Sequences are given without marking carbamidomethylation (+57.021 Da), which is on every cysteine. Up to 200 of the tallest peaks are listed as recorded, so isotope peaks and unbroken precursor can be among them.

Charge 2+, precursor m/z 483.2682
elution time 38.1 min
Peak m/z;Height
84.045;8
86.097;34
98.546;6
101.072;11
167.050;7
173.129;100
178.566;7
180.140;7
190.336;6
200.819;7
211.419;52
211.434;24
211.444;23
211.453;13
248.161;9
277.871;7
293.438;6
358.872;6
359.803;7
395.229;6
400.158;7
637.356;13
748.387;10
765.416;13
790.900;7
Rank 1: SIQEIFTK
Confidence: confident, 99%
Elemental formula: C44H72N10O14
Theoretical neutral mass: 964.5229 Da
Mass error: -1.1 ppm
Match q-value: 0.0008
Taxon: Synechocystis sp.
Fragment annotation: 84.045 [Imm-E-H2O] | 86.097 [Imm-L/I] | 101.072 [Imm-Q] | 173.129 [a2] | 248.161 [y2] | 395.229 [y3] | 637.356 [y5] | 748.387 [y6-NH3] | 765.416 [y6]

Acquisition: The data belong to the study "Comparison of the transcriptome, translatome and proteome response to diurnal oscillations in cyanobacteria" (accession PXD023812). The sample originates from Synechocystis sp. PCC 6803 substr. GT-I. Experimental condition: strain: PCC 6803 substrain GT-I; material: cells; medium: BG-11; setting: turbidostat photobioreactor, artificial day-night light regime, 7% CO2. Enzymatic digestion was performed using trypsin. Data were collected with HCD fragmentation on Q Exactive HF.